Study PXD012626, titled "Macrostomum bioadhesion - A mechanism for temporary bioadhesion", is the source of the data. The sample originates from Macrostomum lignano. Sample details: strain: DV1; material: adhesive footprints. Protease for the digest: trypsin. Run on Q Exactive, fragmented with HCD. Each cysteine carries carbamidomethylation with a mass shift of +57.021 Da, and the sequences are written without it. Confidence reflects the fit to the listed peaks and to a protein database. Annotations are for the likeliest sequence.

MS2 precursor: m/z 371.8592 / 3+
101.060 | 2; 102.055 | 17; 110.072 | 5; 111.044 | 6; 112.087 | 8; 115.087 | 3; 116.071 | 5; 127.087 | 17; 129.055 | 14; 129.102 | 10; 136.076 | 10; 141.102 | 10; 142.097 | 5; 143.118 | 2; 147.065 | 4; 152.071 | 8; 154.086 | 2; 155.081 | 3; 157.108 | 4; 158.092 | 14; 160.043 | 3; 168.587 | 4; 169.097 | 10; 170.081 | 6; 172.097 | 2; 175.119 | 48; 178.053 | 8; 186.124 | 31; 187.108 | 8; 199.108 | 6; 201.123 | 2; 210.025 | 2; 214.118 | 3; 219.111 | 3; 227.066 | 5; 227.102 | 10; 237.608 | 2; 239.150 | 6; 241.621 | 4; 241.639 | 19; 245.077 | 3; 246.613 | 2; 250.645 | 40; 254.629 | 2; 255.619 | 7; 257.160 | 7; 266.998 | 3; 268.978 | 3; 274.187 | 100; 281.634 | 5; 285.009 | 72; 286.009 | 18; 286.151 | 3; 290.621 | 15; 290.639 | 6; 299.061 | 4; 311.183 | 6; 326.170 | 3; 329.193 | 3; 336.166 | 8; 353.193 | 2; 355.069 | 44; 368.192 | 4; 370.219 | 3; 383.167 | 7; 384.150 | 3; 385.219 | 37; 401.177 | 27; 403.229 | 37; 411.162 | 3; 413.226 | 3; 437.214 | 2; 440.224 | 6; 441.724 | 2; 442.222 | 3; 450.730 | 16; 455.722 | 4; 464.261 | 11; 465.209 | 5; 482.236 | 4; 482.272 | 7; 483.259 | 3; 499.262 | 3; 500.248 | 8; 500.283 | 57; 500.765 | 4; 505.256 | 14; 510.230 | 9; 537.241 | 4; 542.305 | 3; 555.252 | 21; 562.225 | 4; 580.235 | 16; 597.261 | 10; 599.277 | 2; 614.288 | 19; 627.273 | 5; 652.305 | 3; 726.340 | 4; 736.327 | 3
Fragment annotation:
y2	274.187
y4	500.283
y1	175.119
y4^2	250.645
y3	403.229
y3-18	385.219
a2	186.124
int(RED)	401.177
y4-18^2	241.639
b5	614.288
imm E	102.055
y7^2	450.730
y1-17	158.092
b5-17	597.261
int(PE)	227.102
imm R-17	112.087
int(VRED)	500.248
y4-18	482.272
y2-17	257.160
int(RED-18)	383.167
int(PE-28)	199.108
int(ED-18)	227.066
b4-17	482.236
y6-18	726.340
y1-18	157.108
b4-17^2	241.621
b2	214.118
b4	499.262
b3	370.219
int(RE)	286.151
y4-17	483.259
int(PEV)	326.170
int(ED)	245.077
b3-17	353.193
y7-18^2	441.724
Interpretation: NVREDPEVR 0.99
Monoisotopic mass: 1112.5574 Da
Mass error: -1.5 ppm
Share of listed intensity explained: 54%
Observed mass: 1112.556 Da
Order not fixed by the main ion series: N1-V2